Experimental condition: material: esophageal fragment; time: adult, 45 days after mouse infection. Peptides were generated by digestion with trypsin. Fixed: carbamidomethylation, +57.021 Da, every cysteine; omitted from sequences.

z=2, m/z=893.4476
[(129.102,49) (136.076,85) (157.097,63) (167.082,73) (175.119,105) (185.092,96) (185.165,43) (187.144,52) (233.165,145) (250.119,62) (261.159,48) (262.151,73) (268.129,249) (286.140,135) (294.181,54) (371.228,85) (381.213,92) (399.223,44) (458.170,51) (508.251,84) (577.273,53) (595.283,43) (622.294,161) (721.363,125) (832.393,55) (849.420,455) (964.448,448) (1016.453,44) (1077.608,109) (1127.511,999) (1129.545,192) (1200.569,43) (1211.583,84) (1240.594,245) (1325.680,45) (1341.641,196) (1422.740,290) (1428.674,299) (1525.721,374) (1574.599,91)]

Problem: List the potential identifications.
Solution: LFPSTIYDQVNGFER [0.99]

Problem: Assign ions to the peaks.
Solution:
175.119  y1
508.251  y4
622.294  y5
721.363  y6
849.420  y7
964.448  y8
1127.511  y9
1240.594  y10
1341.641  y11
1428.674  y12
1525.721  y13
261.159  b2
832.393  y7-NH3
233.165  a2
157.097  internal PS-CO
167.082  internal PS-H2O
185.092  internal PS
268.129  internal PST-H2O
286.140  internal PST
399.223  internal PSTI
136.076  imm(Y)

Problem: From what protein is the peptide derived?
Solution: dihydropyrimidinase (A0A3Q0KUM2), residues 489 to 503; number of other genes with the same peptide: 1.

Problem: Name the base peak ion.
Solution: m/z 1127.511 is assigned as y9, that is, the last 9 residues (YDQVNGFER), charge 1+.

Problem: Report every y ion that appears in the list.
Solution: y1, y4, y5, y6, y7, y8, y9, y10, y11, y12 and y13.